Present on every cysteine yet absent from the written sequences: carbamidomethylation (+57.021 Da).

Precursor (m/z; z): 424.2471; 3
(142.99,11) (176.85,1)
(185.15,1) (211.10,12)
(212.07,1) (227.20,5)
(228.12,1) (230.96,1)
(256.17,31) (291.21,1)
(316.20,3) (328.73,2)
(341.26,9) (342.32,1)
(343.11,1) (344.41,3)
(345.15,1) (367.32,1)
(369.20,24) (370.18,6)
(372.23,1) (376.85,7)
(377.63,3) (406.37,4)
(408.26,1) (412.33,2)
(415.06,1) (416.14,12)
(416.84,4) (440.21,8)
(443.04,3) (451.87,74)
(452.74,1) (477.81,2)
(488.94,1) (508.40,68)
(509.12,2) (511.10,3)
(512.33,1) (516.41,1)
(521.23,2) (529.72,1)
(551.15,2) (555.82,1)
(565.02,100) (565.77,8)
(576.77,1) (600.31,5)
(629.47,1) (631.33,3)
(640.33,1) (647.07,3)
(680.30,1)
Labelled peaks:
631.33,y5
316.20,y5^2
416.14,y7^2
451.87,y8^2
508.40,y9^2
565.02,y10^2
600.31,y11^2
142.99,b2
256.17,b3
369.20,b4
440.21,b5
341.26,a4
370.18,b4 M+1
Best candidate: AALLASLAFHTR
Confidence: very strong, 99%
Chemical formula: C58H95N17O15 | Intensity explained: 79% | Bonds covered: 6 of 11 | Measured neutral mass: 1269.719 Da

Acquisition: organism=Cutibacterium granulosum DSM 20700. The peptides result from digestion with trypsin. Which instrument and fragmentation? Orbitrap Fusion Lumos and CID. The fragment scans are low resolution (about ±0.5 m/z).